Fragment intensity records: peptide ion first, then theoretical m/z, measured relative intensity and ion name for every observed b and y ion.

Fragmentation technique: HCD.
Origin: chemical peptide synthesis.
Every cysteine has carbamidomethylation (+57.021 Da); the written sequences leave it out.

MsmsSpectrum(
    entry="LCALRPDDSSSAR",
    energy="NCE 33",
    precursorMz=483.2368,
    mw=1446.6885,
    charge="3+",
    productMz=[175.119, 246.156, 274.122, 333.188, 345.159, 495.734, 507.252, 552.276, 587.794, 622.279, 667.810, 834.359],
    relInt=[33, 3, 10, 2, 3, 6, 21, 18, 100, 11, 90, 25],
    ann=["y1", "y2", "b2", "y3", "b3", "y9^2", "y5", "y10^2", "y11^2", "y6", "y12^2", "y8"]
)

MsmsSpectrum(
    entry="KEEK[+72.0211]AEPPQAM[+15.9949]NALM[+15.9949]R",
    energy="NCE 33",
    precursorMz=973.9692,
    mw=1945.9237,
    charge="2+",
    productMz=[175.119, 258.145, 387.187, 580.781, 587.304, 658.341, 787.383, 838.391, 1063.502, 1160.555, 1289.598, 1360.635, 1625.784],
    relInt=[30, 14, 25, 13, 17, 27, 95, 6, 10, 100, 10, 14, 7],
    ann=["y1", "b2", "b3", "y10^2", "b4", "b5", "b6", "y7", "y9", "y10", "y11", "y12", "b14"]
)

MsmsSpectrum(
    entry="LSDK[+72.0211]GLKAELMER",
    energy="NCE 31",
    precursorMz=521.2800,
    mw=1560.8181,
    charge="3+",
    productMz=[175.119, 201.123, 218.105, 258.637, 274.647, 304.162, 316.150, 343.690, 407.737, 435.202, 438.734, 443.256, 495.276, 507.777, 516.266, 523.787, 548.286, 564.319, 623.845, 629.839, 677.329, 681.358, 686.372, 724.874, 748.366, 814.467, 876.461, 885.504, 989.545, 1014.547, 1046.566],
    relInt=[23, 16, 1, 1, 1, 4, 4, 1, 13, 8, 7, 2, 2, 1, 1, 11, 9, 2, 36, 1, 11, 35, 7, 100, 28, 7, 15, 1, 4, 1, 11],
    ann=["y1", "b2", "y3^2", "b4^2", "y4^2", "y2", "b3", "b6^2", "b7^2", "y3", "y7^2", "b8^2", "y8^2", "b9^2", "b4", "y9^2", "y4", "b10^2", "y10^2", "b11^2", "y5", "y11^2", "b6", "y12^2", "y6", "b7", "y7", "b8", "y8", "b9", "y9"]
)

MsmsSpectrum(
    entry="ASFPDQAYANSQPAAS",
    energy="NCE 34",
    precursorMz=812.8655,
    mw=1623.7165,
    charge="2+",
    productMz=[159.076, 177.087, 248.124, 306.145, 345.177, 646.283, 717.320, 880.384, 951.421, 1065.464, 1152.496, 1280.554],
    relInt=[9, 10, 5, 3, 100, 17, 11, 7, 8, 3, 3, 6],
    ann=["b2", "y2", "y3", "b3", "y4", "b6", "b7", "b8", "b9", "b10", "b11", "b12"]
)

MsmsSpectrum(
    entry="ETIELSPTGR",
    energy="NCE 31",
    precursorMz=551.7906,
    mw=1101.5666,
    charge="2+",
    productMz=[175.119, 231.098, 232.140, 259.140, 333.188, 344.182, 380.203, 430.241, 436.745, 473.224, 487.269, 517.273, 630.357, 759.400, 871.441, 872.484, 928.462],
    relInt=[35, 27, 9, 4, 4, 10, 2, 61, 2, 10, 34, 100, 81, 78, 1, 28, 2],
    ann=["y1", "b2", "y2", "y5^2", "y3", "b3", "y7^2", "y4", "y8^2", "b4", "y9^2", "y5", "y6", "y7", "b8", "y8", "b9"]
)

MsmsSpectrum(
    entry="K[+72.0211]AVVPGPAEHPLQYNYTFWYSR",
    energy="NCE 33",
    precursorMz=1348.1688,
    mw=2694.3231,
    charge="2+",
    productMz=[175.119, 262.151, 272.160, 371.229, 425.214, 470.297, 611.294, 758.362, 859.410, 887.920, 1022.473, 1036.487, 1058.563, 1113.524, 1136.516, 1163.058, 1299.579, 1427.638, 1540.722, 1637.775, 1774.834, 1903.876],
    relInt=[8, 4, 43, 100, 5, 9, 5, 5, 7, 3, 3, 7, 8, 52, 4, 6, 13, 4, 3, 43, 10, 3],
    ann=["y1", "y2", "b2", "b3", "y3", "b4", "y4", "y5", "y6", "y13^2", "y7", "y16^2", "b10", "y18^2", "y8", "y19^2", "y9", "y10", "y11", "y12", "y13", "y14"]
)

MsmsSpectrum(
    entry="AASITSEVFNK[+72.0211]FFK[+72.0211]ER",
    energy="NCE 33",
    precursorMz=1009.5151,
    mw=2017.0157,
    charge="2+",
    productMz=[143.081, 175.119, 230.114, 304.162, 343.198, 444.245, 504.278, 651.346, 660.320, 759.388, 798.414, 938.478, 998.531, 1112.573, 1220.616, 1259.642, 1358.710, 1487.753, 1574.785, 1675.833],
    relInt=[14, 29, 33, 15, 6, 9, 25, 33, 3, 4, 43, 1, 24, 48, 3, 100, 55, 25, 44, 40],
    ann=["b2", "y1", "b3", "y2", "b4", "b5", "y3", "y4", "b7", "b8", "y5", "y14^2", "y6", "y7", "b11", "y8", "y9", "y10", "y11", "y12"]
)

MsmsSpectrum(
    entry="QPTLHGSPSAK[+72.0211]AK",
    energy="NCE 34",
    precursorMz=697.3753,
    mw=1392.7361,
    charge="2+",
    productMz=[147.113, 218.150, 226.119, 327.166, 418.266, 440.250, 488.746, 976.485, 1247.638],
    relInt=[44, 5, 7, 3, 20, 11, 4, 100, 3],
    ann=["y1", "y2", "b2", "b3", "y3", "b4", "b10^2", "b10", "b12"]
)